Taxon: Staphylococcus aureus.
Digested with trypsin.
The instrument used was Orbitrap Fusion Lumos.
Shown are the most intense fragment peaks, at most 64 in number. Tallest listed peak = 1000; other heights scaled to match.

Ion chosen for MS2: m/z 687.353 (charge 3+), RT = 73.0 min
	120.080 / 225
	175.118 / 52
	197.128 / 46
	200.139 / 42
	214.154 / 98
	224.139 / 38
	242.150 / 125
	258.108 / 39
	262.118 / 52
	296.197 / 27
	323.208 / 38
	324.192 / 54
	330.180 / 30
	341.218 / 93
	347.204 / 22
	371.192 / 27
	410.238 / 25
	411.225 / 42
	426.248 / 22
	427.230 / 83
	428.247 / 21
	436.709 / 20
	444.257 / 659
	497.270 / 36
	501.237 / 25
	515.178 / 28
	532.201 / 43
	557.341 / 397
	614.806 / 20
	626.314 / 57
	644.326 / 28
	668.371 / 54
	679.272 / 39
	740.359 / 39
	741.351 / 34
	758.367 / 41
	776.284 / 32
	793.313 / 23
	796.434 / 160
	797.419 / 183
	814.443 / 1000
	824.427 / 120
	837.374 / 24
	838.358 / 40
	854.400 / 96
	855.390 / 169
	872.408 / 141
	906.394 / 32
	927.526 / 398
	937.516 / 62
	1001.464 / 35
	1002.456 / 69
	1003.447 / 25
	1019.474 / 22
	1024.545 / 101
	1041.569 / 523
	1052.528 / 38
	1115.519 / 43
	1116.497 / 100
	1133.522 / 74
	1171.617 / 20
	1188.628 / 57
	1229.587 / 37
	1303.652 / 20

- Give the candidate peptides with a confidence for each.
  1) QLVSSENNFNIQELPTAR - 99%

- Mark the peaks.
  - 120.080: immonium F
- 175.118: y1
- 214.154: a2
- 224.139: b2-H2O
- 242.150: b2
- 258.108: internal QE
- 262.118: internal NF
- 323.208: b3-H2O
- 324.192: b3-NH3
- 330.180: y3-NH3
- 341.218: b3
- 347.204: y3
- 371.192: internal IQE
- 410.238: b4-H2O
- 411.225: b4-NH3
- 426.248: y4-H2O
- 427.230: y4-NH3
- 428.247: b4
- 444.257: y4
- 497.270: b5-H2O
- 557.341: y5
- 626.314: b6-H2O
- 644.326: b6
- 668.371: y6-H2O
- 740.359: b7-H2O
- 758.367: b7
- 796.434: y7-H2O
- 797.419: y7-NH3
- 814.443: y7
- 854.400: b8-H2O
- 855.390: b8-NH3
- 872.408: b8
- 927.526: y8
- 1001.464: b9-H2O
- 1002.456: b9-NH3
- 1019.474: b9
- 1024.545: y9-NH3
- 1041.569: y9
- 1115.519: b10-H2O
- 1116.497: b10-NH3
- 1133.522: b10
- 1171.617: y10-NH3
- 1188.628: y10
- 1229.587: b11-NH3

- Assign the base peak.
  m/z 814.443 is assigned as y7, that is, the last 7 residues (QELPTAR), charge 1+.

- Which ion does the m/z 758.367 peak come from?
  For m/z 758.367, the assignment is b7: the first 7 residues (QLVSSEN), charge 1+.

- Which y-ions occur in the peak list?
  y1, y3, y4, y5, y7, y8, y9 and y10.